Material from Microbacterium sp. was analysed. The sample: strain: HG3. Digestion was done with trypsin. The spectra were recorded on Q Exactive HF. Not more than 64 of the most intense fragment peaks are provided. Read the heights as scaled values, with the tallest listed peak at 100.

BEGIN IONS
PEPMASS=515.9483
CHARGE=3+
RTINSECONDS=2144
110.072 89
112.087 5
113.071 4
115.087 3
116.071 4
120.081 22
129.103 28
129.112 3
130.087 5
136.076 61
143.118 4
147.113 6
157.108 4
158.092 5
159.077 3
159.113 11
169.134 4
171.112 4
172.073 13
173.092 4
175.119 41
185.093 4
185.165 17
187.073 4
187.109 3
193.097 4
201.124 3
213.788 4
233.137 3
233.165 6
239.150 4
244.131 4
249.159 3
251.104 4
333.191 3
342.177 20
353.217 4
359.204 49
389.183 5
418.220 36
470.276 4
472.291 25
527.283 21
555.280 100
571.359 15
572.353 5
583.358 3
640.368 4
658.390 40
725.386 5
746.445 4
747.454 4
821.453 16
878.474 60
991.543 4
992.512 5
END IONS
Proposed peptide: RFGGHIGYSVIPSR - confident
Modified residues: none
Formula: C70H108N22O18
Monoisotopic mass: 1544.8212 Da
Precursor mass error: +1.2 ppm
Explained intensity: 79%
Backbone bonds with an ion: 9 of 13
Precursor neutral mass: 1544.823 Da
Residues the ladder does not order: R1-G4, P12-S13
Interpreted peaks: 175.119 = y1, 359.204 = y3, 472.291 = y4, 571.359 = y5, 658.390 = y6, 821.453 = y7, 878.474 = y8, 418.220 = b4, 555.280 = b5, 725.386 = b7, 157.108 = y1-H2O, 158.092 = y1-NH3, 342.177 = y3-NH3, 129.112 = a1, 527.283 = a5, 143.118 = int(IG-CO), 159.113 = int(SV-CO), 171.112 = int(IG), 185.093 = int(PS), 187.109 = int(SV), 251.104 = int(YS), 110.072 = immonium H, 112.087 = immonium R-NH3, 120.081 = immonium F, 136.076 = immonium Y